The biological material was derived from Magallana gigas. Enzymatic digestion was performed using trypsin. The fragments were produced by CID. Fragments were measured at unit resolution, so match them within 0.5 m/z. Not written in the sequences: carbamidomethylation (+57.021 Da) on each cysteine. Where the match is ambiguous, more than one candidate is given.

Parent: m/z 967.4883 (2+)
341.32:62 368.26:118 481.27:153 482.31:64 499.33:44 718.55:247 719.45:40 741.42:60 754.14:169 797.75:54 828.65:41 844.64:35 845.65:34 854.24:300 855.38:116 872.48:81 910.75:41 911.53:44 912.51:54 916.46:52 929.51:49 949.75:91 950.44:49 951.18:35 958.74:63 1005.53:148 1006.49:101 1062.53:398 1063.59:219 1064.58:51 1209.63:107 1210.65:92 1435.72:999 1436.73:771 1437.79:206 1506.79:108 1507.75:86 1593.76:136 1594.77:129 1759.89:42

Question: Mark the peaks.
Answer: 341.32: b3; 481.27: b5-18; 499.33: b5; 718.55: y12(2+); 754.14: y13(2+); 797.75: y14(2+); 854.24: y15(2+); 872.48: b8; 910.75: y16(2+); 911.53: b9-18; 912.51: b9-17; 929.51: b9; 958.74: parent-18(2+); 1005.53: y8; 1006.49: y8 iso1; 1062.53: y9; 1063.59: y9 iso1; 1209.63: y10; 1210.65: y10 iso1; 1435.72: y12; 1436.73: y12 iso1; 1506.79: y13; 1507.75: y13 iso1; 1593.76: y14; 1594.77: y14 iso1; 1759.89: b16

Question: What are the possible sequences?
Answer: NLLSAPEFGPNTEEFIR, firm, 99%

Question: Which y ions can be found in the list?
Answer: y8, y9, y10, y12, y13, y14, y15 and y16.

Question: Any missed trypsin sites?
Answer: The peptide contains none.

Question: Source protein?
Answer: ERO1-like protein beta (CGI_10009433, K1QN22), residues 258 to 274.

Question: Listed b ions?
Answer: b3, b5, b8, b9 and b16.